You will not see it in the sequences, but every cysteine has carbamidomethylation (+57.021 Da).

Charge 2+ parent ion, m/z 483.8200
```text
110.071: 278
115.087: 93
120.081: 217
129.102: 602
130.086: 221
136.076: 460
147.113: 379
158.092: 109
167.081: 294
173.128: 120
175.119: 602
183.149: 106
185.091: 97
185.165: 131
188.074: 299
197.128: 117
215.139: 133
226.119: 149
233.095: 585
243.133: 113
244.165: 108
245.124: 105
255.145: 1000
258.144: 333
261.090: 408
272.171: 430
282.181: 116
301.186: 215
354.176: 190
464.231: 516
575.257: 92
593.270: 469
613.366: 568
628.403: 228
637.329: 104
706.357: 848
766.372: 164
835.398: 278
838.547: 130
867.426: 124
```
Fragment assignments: y1 +K = 147.113 | y6 = 628.403 | y8 +PL = 838.547 | y1-H2O = 129.102 | y1-NH3 = 130.086
Best candidate: KPLPLALSK, probability 90%
Mods: none
Formula: C46H83N11O11
Calculated monoisotopic mass: 965.6274 Da
Error: -2.0 ppm
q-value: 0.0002
Protein match: Exosome complex component 10 (Exosc10, P56960)
Species: Mus musculus
Apparently also in the isolation window: MELEAMSR [z=2] - y1 = 175.119 | b2 = 261.090 | y4 = 464.231 | y5 = 593.270 | y6 = 706.357 | y7 = 835.398

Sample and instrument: The sample analysed here came from Mus musculus. The digestion used trypsin. Instrument: Orbitrap Exploris 480 (fragmentation by HCD).